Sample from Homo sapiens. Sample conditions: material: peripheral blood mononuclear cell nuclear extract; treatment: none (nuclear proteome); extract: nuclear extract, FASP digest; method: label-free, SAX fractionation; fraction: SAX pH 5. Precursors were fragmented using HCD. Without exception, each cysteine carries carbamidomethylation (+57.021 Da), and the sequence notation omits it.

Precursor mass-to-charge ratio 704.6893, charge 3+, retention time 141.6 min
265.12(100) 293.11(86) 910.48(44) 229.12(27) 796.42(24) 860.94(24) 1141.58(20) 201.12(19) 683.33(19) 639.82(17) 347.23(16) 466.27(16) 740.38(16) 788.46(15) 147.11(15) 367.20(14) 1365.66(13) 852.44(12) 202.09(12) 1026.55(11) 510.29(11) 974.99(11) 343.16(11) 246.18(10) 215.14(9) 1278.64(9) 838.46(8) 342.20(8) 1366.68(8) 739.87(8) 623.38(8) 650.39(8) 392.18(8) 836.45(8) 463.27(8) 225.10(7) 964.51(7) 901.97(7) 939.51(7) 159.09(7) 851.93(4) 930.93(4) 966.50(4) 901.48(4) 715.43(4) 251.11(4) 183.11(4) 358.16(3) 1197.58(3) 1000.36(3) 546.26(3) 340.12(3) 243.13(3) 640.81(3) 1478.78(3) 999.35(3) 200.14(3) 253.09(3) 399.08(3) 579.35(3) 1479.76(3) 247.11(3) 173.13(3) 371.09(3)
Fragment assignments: 147.11 -> y1 +K, 246.18 -> y2 +V, 347.23 -> y3 +T, 510.29 -> y4 +Y, 623.38 -> y5 +L, 838.46 -> y7 +SQ, 939.51 -> y8 +T, 1026.55 -> y9 +S, 1141.58 -> y10 +D, 1278.64 -> y11 +H, 639.82 -> y11(2+), 1365.66 -> y12 +S, 683.33 -> y12(2+), 739.87 -> y13(2+) +L, 796.42 -> y14(2+) +I, 860.94 -> y15(2+) +E, 910.48 -> y16(2+) +V, 974.99 -> y17(2+) +E, 293.11 -> b2 +YE, 392.18 -> b3 +V, 851.93 -> y15-H2O(2+), 852.44 -> y15-NH3(2+), 901.97 -> y16-NH3(2+), 265.12 -> a2, 173.13 -> internal-LS-CO, 183.11 -> internal-LS-H2O, 201.12 -> internal-LS, 215.14 -> internal-EI-CO, 225.10 -> internal-SH, 229.12 -> internal-EV, 243.13 -> internal-EI, 253.09 -> internal-HD, 340.12 -> internal-SHD, 342.20 -> internal-VEI, 358.16 -> internal-EVE
What it could be: {"YEVEILSHDSTSQLYTVK": 0.99}
Chemical formula: C94H146N22O33 | Theoretical neutral mass: 2111.0423 Da | Share of listed intensity explained: 76% | Cleavages seen: 16 of 17 | Species: Homo sapiens | Observed mass: 2111.046 Da | Order taken from the database: S12-Q13